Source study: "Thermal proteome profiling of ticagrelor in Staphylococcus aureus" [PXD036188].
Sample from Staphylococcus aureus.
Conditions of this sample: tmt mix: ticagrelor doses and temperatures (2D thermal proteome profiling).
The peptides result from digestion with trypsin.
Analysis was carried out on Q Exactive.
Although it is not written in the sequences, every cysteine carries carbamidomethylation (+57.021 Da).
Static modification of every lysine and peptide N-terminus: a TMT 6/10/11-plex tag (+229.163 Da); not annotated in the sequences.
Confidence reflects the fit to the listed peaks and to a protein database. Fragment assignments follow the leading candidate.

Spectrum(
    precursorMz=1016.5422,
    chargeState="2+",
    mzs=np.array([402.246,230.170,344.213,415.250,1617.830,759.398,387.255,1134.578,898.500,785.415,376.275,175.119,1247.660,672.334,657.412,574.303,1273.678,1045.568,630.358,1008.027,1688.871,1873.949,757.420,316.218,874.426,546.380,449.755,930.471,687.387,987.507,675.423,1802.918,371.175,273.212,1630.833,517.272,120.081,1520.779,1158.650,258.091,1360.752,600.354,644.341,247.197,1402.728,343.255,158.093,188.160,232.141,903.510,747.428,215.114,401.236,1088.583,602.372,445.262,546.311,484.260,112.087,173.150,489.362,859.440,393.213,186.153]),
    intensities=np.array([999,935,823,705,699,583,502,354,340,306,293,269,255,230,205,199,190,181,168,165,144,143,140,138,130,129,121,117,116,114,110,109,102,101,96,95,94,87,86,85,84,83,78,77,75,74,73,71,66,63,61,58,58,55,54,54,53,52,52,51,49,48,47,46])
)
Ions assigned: [(175.119, "y1"), (232.141, "y2"), (402.246, "y4"), (517.272, "y5"), (630.358, "y6"), (759.398, "y7"), (874.426, "y8"), (987.507, "y9"), (1134.578, "y10"), (1247.660, "y11"), (1360.752, "y12"), (1520.779, "y13"), (1617.830, "y14"), (1688.871, "y15"), (344.213, "b1"), (415.250, "b2"), (672.334, "b4"), (785.415, "b5"), (898.500, "b6"), (1045.568, "b7"), (1158.650, "b8"), (1273.678, "b9"), (1402.728, "b10"), (1630.833, "b12"), (158.093, "y1-NH3"), (215.114, "y2-NH3"), (316.218, "a1"), (387.255, "a2"), (644.341, "a4"), (757.420, "a5"), (1008.027, "precursor-NH3²⁺"), (258.091, "int. PC"), (371.175, "int. PCI"), (484.260, "int. PCII"), (112.087, "imm R-NH3"), (120.081, "imm F"), (230.170, "cleaved tag")]
Top candidate: NAPCIIFIDEIDAVGR
How sure: 99%
Also possible: -
PTMs: only the fixed ones
Precursor mass error: +1.8 ppm
Backbone bonds with an ion: 14 of 15
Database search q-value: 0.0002
Stretches of unproven order: A13-V14